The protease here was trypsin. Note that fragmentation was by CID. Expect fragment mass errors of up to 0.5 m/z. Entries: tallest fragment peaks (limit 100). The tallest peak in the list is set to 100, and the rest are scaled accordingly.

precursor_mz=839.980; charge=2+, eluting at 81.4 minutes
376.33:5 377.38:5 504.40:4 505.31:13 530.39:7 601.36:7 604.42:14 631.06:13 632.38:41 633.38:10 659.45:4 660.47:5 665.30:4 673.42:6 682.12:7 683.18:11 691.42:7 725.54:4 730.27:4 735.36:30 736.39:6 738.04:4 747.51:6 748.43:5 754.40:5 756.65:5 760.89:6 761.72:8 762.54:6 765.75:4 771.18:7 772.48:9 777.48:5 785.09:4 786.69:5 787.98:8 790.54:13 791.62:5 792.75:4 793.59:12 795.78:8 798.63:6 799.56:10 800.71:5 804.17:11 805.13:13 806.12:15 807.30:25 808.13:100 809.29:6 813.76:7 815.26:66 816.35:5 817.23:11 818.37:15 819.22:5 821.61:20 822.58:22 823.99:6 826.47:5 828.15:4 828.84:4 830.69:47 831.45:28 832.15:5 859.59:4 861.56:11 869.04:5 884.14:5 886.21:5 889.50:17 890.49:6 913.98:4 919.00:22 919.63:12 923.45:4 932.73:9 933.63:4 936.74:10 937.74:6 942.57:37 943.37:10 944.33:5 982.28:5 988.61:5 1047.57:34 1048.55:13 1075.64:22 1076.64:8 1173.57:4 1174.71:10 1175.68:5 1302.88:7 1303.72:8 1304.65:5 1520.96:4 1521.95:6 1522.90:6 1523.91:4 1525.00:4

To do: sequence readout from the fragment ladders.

A neutral mass of 1677.945 Da follows from the precursor at m/z 839.980 with charge 2+.

The y-ion series, read from the C-terminus, with a start of 19.018 (water plus a proton):
y1 376.33: +357.31 = K(+229.16)
y2 504.40: +128.07 = Q
y? 632.38: +127.98 = a mass that would fit Q, or A + G
y? 747.51: +115.13 = D
y? 818.37: +70.86 = A
y? 889.50: +71.13 = A
y? 988.61: +99.11 = V
y? 1075.64: +87.03 = S
y? 1174.71: +99.07 = V
y? 1302.88: +128.17 = Q
Delta (MH+ - last y): 376.07 = F with the terminal +229.16

b ions, from the N-terminus, starting at a proton (1.007):
b1 377.38: +376.37 = F with the terminal +229.16
b2 505.31: +127.93 = Q
b3 604.42: +99.11 = V
b4 691.42: +87.00 = S
b5 790.54: +99.12 = V
b6 861.56: +71.02 = A
b? 1047.57: +186.01 = a mass that would fit W, or A + D, or E + G, or S + V
b? 1175.68: +128.11 = a mass that would fit Q, or A + G
b? 1303.72: +128.04 = Q
From the end of the b ladder to the whole peptide (MH+, less water): 357.22 = K(+229.16)

These steps get as far as [+229.1629]-FQVSVAAD<gap 128.11>QK[+229.1629], leaving the gaps open.

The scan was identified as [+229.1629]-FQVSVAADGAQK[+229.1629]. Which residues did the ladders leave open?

128.11 = GA (calculated 128.059)
Whole peptide: calculated 1677.946 Da, measured 1677.945.

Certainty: high, 99%
Labelled peaks: y1 at 376.33, b1 at 377.38, y2 at 504.40, b2 at 505.31, b3 at 604.42, y4 at 632.38, y4 13C at 633.38, b4-H2O at 673.42, b4 at 691.42, y5 at 747.51, b5-H2O at 772.48, b5 at 790.54, b5 13C at 791.62, y6 at 818.37, y6 13C at 819.22, prec-H2O++ at 830.69, b6 at 861.56, y7 at 889.50, y7 13C at 890.49, y8 at 988.61, b8 at 1047.57, b8 13C at 1048.55, y9 at 1075.64, y10 at 1174.71, b10 at 1175.68, y11 at 1302.88, b11 at 1303.72, b11 13C at 1304.65